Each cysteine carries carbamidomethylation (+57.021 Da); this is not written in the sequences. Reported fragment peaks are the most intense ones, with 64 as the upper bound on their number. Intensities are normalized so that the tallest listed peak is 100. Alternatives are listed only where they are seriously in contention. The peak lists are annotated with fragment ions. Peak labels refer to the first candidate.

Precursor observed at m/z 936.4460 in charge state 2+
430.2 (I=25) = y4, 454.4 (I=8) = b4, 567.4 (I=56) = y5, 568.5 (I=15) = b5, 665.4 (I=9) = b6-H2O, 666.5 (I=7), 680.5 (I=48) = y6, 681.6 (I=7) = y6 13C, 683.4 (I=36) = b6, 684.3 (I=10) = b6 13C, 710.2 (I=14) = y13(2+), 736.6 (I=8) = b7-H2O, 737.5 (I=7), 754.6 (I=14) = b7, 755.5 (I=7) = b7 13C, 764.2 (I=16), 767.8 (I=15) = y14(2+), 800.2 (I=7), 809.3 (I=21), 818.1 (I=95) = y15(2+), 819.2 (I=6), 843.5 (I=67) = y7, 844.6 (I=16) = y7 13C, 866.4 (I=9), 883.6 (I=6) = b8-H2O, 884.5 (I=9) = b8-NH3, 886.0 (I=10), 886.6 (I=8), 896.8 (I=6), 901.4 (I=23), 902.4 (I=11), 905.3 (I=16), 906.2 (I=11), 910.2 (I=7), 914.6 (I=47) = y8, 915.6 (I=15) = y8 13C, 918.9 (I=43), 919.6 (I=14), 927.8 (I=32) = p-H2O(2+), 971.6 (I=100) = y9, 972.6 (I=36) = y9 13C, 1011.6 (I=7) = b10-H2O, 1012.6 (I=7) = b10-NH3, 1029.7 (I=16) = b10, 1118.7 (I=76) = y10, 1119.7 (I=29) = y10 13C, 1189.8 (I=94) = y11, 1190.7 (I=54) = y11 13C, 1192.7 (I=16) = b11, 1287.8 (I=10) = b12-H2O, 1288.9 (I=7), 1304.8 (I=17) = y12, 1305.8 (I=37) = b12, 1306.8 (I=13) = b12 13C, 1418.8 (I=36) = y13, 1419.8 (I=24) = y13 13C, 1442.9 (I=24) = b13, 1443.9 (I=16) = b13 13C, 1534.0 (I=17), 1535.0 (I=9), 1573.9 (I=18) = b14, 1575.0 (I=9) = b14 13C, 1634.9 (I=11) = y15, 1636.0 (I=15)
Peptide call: TK(+8.01)TDNDAFGAYLHMGGR(+10.01) (0.99)
PTMs: a heavy SILAC label on K2 and a heavy SILAC label on R17; Molecular formula: C67[13C]12H120N18[15N]6O26S; Monoisotopic mass: 1870.8751 Da; Mass error: +1.3 ppm; Matched intensity: 82%; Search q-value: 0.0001

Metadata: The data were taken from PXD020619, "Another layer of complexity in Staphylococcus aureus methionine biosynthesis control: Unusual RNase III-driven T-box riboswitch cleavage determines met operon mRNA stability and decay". Sampled organism(s): Staphylococcus aureus subsp. aureus str. Newman. Digestion enzyme: trypsin. The spectra were recorded with CID fragmentation. The fragment scans are low resolution (about ±0.5 m/z).